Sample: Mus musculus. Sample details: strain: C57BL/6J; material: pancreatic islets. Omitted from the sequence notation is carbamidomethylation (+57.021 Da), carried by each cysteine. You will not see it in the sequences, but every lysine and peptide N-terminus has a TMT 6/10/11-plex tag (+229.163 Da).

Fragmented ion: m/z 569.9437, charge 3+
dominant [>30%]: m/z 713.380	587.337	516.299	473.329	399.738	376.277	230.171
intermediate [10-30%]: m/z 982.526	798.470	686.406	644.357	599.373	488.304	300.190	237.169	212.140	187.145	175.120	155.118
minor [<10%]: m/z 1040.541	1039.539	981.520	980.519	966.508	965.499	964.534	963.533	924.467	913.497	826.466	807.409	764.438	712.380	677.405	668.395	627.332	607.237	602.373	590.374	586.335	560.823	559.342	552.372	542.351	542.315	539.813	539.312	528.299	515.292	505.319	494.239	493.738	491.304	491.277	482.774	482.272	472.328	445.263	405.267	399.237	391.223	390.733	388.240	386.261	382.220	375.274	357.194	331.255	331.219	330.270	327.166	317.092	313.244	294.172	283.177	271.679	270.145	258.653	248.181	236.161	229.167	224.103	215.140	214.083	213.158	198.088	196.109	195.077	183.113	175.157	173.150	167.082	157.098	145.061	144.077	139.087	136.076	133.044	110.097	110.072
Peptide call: TGQAGS(+79.97)LSGS(+79.97)PK (0.99)
Elemental formula: C60[13C]8H118N16[15N]2O28P2 | Precursor error: +2.7 ppm | Matched intensity: 57% | Bond coverage: 7 of 11 | Order not fixed by the main ion series: S6-S10
Marked peaks: y1 (376.277), y2 (473.329), y2^2 (237.169), b1 (331.219), b2 (388.240), b3 (516.299), b4 (587.337), b5 (644.357), y3-98 (542.351), y3-98^2 (271.679), y4-98 (599.373), y4-98^2 (300.190), y5-98 (686.406), b5-17 (627.332), b6-98 (713.380), b7-98 (826.466), b8-98 (913.497), a3 (488.304), a4 (559.342), int(SG) (145.061), tag ion (230.171)